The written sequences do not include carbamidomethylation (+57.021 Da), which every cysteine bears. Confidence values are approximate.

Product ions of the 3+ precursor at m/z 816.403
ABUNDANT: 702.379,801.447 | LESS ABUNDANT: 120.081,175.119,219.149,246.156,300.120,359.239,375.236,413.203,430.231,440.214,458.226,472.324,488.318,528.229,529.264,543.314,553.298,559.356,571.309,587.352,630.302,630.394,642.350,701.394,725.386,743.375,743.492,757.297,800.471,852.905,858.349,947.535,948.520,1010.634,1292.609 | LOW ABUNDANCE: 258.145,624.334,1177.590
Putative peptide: SGIEAIATPSDIDNDFVN(deam)DIIAR (95%)
Modified residues: deamidation on N18 | Calculated monoisotopic mass: 2446.1864 Da | Bond coverage: 15 of 22 | Protein match: Lysozyme g-like protein 2 (LYG2, Q86SG7) | Position in protein: 181-203 | Organism: Homo sapiens | Observed mass: 2446.187 Da
Fragment ions: 120.081 = F immonium, 175.119 = y(1), 246.156 = y(2), 258.145 = b(3), 300.120 = int PSD, 359.239 = y(3), 413.203 = int PSDI, 430.231 = a(5), 440.214 = b(5)-H2O, 458.226 = b(5), 472.324 = y(4), 528.229 = int PSDID, 543.314 = a(6), 553.298 = b(6)-H2O, 571.309 = b(6), 587.352 = y(5), 624.334 = b(7)-H2O, 642.350 = b(7), 702.379 = y(6), 725.386 = b(8)-H2O, 801.447 = y(7), 852.905 = y(15)++, 948.520 = y(8), 1177.590 = y(10), 1292.609 = y(11)

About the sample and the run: Sampled organism(s): Homo sapiens. Digestion of the proteins employed trypsin. Tandem mass spectra were obtained by HCD.